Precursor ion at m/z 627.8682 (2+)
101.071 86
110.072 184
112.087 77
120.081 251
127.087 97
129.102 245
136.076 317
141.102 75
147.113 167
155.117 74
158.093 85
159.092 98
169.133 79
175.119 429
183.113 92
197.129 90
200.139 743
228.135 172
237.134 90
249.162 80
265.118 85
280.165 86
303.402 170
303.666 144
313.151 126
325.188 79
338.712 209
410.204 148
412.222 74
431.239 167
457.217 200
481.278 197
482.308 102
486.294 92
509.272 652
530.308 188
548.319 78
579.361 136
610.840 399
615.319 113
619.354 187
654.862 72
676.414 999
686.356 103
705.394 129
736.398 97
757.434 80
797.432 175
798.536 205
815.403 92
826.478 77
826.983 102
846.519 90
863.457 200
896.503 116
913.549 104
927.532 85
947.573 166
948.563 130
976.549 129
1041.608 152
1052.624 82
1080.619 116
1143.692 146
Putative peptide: [+57.0215]-RQDLLNVLAR (prob. 0.35)
Identified fragments: 101.071 (imm Q), 112.087 (imm R-NH3), 158.093 (y1-NH3+), 175.119 (y1+), 457.217 (b3+), 619.354 (precursor-NH3++), 797.432 (b6+), 896.503 (b7+), 913.549 (y8+), 1041.608 (y9+), 1052.624 (a9+), 1080.619 (b9+)

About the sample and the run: Taxon: Homo sapiens. Conditions of this sample: material: anti-Flag immunoprecipitate from whole-cell lysate; extract: Flag affinity pull-down, SDS-PAGE gel bands. The sample was digested using trypsin. The spectra come from Q Exactive HF, and fragmentation was by HCD.